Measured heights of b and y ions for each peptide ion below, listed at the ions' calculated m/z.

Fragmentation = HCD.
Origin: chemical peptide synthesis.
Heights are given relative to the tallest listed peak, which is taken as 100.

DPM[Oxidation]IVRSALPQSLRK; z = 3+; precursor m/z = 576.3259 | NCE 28
147.1128: 3 <y1>
213.0870: 3 <b2>
252.1686: 1 <y4²⁺>
303.2139: 1 <y2>
316.1979: 1 <y5²⁺>
360.1224: 7 <b3>
364.7243: 100 <y6²⁺>
408.2076: 11 <b7²⁺>
416.2980: 2 <y3>
421.2664: 7 <y7²⁺>
443.7262: 27 <b8²⁺>
473.2065: 4 <b4>
500.2682: 19 <b9²⁺>
503.3300: 13 <y4>
548.7946: 2 <b10²⁺>
572.2748: 2 <b5>
578.3515: 8 <y10²⁺>
612.8239: 1 <b11²⁺>
627.8857: 21 <y11²⁺>
631.3886: 10 <y5>
656.3399: 1 <b12²⁺>
684.4277: 19 <y12²⁺>
728.4413: 71 <y6>
757.9454: 12 <y13²⁺>
790.9325: 1 <b14²⁺>
806.4718: 1 <y14²⁺>
815.4080: 1 <b7>
841.5254: 4 <y7>
886.4451: 21 <b8>
999.5292: 20 <b9>

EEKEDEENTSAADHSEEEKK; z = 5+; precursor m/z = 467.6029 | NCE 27
147.1128: 8 <y1>
275.2078: 9 <y2>
358.1684: 9 <y9³⁺>
381.8474: 9 <y10³⁺>
410.8581: 15 <y11³⁺>
443.7169: 11 <y7²⁺>
444.5406: 11 <y12³⁺>
501.2303: 11 <y8²⁺>
536.7489: 63 <y9²⁺>
572.2675: 100 <y10²⁺>
615.7835: 59 <y11²⁺>
666.3073: 9 <y12²⁺>
749.3676: 7 <y6>

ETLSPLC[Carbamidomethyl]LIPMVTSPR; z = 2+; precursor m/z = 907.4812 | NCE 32
175.1190: 3 <y1>
231.0975: 5 <b2>
272.1717: 3 <y2>
344.1816: 4 <b3>
359.2037: 2 <y3>
431.2137: 4 <b4>
460.2514: 6 <y4>
559.3198: 4 <y5>
690.3604: 3 <y6>
692.3780: 9 <y12²⁺>
735.8940: 2 <y13²⁺>
787.4131: 100 <y7>
801.3811: 2 <b7>
900.4971: 21 <y8>
914.4652: 3 <b8>
1013.5812: 18 <y9>
1173.6118: 23 <y10>
1286.6959: 7 <y11>
1383.7487: 46 <y12>
1470.7808: 9 <y13>

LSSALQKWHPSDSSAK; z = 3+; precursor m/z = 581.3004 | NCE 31
147.1128: 24 <y1>
201.1234: 23 <b2>
218.1499: 3 <y2>
346.1665: 27 <y7²⁺>
359.1925: 12 <b4>
392.2140: 18 <y4>
472.2766: 3 <b5>
507.2409: 4 <y5>
571.7831: 11 <y10²⁺>
594.2729: 12 <y6>
635.8124: 13 <y11²⁺>
691.3257: 100 <y7>
719.3597: 6 <b13²⁺>
727.8730: 30 <y13²⁺>
762.8757: 5 <b14²⁺>
771.3890: 63 <y14²⁺>
814.9050: 68 <y15²⁺>
828.3846: 32 <y8>
1014.4639: 24 <y9>

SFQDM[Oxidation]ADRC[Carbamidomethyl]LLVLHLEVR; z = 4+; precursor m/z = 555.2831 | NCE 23
175.1190: 1 <y1>
235.1077: 16 <b2>
327.1901: 3 <y5²⁺>
363.1663: 1 <b3>
403.2299: 1 <y3>
469.9466: 1 <y11³⁺>
489.8084: 3 <y8²⁺>
508.2889: 1 <y12³⁺>
516.3140: 3 <y4>
531.9680: 4 <y13³⁺>
568.2728: 1 <b14³⁺>
580.9798: 5 <y14³⁺>
619.3221: 27 <y15³⁺>
653.3729: 3 <y5>
662.0083: 100 <y16³⁺>
711.0311: 3 <y17³⁺>
766.4570: 1 <y6>

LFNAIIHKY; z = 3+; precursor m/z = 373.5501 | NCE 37
182.0812: 11 <y1>
224.1212: 2 <y3²⁺>
261.1598: 16 <b2>
280.6632: 3 <y4²⁺>
310.1761: 100 <y2>
337.2052: 2 <y5²⁺>
372.7238: 1 <y6²⁺>
375.2027: 15 <b3>
446.2398: 5 <b4>
447.2350: 66 <y3>
560.3191: 15 <y4>
673.4032: 5 <y5>
744.4403: 4 <y6>
858.4832: 2 <y7>

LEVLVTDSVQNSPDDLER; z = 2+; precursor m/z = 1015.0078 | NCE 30
175.1190: 14 <y1>
243.1339: 71 <b2>
304.1616: 6 <y2>
342.2024: 100 <b3>
417.2456: 23 <y3>
455.2864: 38 <b4>
532.2725: 17 <y4>
554.3548: 12 <b5>
647.2995: 2 <y5>
655.4025: 3 <b6>
744.3522: 36 <y6>
770.4294: 1 <b7>
831.3843: 24 <y7>
857.4615: 4 <b8>
945.4272: 26 <y8>
956.5299: 1 <b9>
1073.4858: 31 <y9>
1172.5542: 13 <y10>
1259.5862: 26 <y11>
1374.6132: 23 <y12>
1475.6609: 60 <y13>
1574.7292: 21 <y14>
1687.8134: 6 <y15>

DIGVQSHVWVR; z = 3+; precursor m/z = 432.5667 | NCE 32
175.1190: 30 <y1>
229.1183: 22 <b2>
274.1874: 13 <y2>
280.1712: 1 <y4²⁺>
286.1397: 5 <b3>
348.7007: 26 <y5²⁺>
392.2166: 19 <y6²⁺>
456.2459: 23 <y7²⁺>
460.2667: 65 <y3>
505.7802: 12 <y8²⁺>
534.2909: 100 <y9²⁺>
559.3351: 56 <y4>
590.8329: 1 <y10²⁺>
696.3940: 44 <y5>
783.4260: 77 <y6>
911.4846: 41 <y7>
1010.5530: 1 <y8>

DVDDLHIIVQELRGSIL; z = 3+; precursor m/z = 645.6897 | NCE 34
132.1019: 100 <y1>
215.1026: 56 <b2>
245.1860: 21 <y2>
445.1565: 17 <b4>
545.3406: 26 <y5>
658.4246: 39 <y6>
689.4142: 12 <y12²⁺>
695.2995: 67 <b6>
787.4672: 63 <y7>
808.3835: 58 <b7>
845.9416: 89 <b15²⁺>
860.9832: 40 <y15²⁺>
915.5258: 73 <y8>
921.4677: 42 <b8>
1014.5942: 64 <y9>
1020.5360: 16 <b9>
1127.6783: 56 <y10>
1240.7623: 33 <y11>

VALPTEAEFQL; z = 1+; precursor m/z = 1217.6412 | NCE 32
171.1128: 100 <b2>
260.1605: 37 <y2>
284.1969: 30 <b3>
381.2496: 8 <b4>
407.2289: 27 <y3>
611.3399: 45 <b6>
682.3770: 33 <b7>
811.4196: 59 <b8>
934.4517: 73 <y8>
958.4880: 15 <b9>
1047.5356: 17 <y9>

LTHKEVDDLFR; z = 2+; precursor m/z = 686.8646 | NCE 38
175.1190: 39 <y1>
215.1390: 3 <b2>
322.1874: 8 <y2>
333.1663: 1 <y5²⁺>
352.1979: 15 <b3>
435.2714: 73 <y3>
469.7325: 1 <b8²⁺>
480.2929: 6 <b4>
511.2693: 10 <y8²⁺>
550.2984: 56 <y4>
579.7988: 35 <y9²⁺>
609.3355: 6 <b5>
630.3226: 7 <y10²⁺>
665.3253: 19 <y5>
708.4039: 1 <b6>
764.3937: 44 <y6>
823.4308: 1 <b7>
893.4363: 100 <y7>
938.4578: 2 <b8>
1021.5313: 89 <y8>
1051.5419: 1 <b9>
1158.5902: 11 <y9>
1259.6378: 1 <y10>